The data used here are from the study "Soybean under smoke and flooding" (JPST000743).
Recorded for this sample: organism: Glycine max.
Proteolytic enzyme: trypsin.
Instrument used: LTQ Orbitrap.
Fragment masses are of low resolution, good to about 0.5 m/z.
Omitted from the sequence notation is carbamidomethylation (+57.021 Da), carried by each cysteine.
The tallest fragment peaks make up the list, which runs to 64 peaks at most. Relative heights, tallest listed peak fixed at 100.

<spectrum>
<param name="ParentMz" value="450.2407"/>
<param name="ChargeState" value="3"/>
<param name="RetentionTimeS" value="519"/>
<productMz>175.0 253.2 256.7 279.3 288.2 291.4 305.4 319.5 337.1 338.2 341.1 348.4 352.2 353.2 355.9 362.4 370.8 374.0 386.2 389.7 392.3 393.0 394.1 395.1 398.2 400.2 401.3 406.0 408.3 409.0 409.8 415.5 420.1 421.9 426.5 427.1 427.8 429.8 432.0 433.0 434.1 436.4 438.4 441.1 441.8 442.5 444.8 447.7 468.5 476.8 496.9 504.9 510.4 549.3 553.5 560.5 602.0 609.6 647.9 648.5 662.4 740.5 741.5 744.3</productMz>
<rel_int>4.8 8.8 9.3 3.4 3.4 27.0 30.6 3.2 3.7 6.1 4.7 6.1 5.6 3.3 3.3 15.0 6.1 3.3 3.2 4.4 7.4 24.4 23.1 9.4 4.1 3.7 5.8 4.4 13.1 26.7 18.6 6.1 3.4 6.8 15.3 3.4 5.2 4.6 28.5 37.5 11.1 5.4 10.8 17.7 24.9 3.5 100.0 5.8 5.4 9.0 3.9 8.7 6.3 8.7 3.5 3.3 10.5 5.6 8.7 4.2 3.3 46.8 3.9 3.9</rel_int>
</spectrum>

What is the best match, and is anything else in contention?
  ARPQGVNNNGPPK (prob. 0.95)

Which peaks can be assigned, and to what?
y5^2 (256.7) | b6^2 (305.4) | y3 (341.1) | b7^2 (362.4) | y7^2 (370.8) | y4 (398.2) | b10^2 (504.9) | b5 (510.4) | b12^2 (602.0) | y7 (740.5) | y7+i (741.5)

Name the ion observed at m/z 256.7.
You are looking at y5^2 at m/z 256.7, which corresponds to the last 5 residues (NGPPK), charge 2+.